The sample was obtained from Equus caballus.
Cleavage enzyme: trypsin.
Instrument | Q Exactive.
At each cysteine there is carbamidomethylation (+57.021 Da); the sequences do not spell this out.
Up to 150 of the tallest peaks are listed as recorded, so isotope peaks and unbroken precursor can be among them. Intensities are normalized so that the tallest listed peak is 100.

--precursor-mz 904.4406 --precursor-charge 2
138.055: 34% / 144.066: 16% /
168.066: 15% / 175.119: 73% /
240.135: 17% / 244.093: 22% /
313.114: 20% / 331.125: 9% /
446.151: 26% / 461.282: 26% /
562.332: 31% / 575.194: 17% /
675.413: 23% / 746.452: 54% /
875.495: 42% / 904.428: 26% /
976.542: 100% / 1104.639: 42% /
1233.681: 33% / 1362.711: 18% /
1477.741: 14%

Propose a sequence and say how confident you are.
#1 DSQDEEKTEALTSAKR, probability 0.99

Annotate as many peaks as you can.
y1	175.119
y4	461.282
y5	562.332
y6	675.413
y7	746.452
y8	875.495
y9	976.542
y10	1104.639
y11	1233.681
y12	1362.711
y13	1477.741
b3	331.125
b4	446.151
b5	575.194
b3-H2O	313.114
internal QD	244.093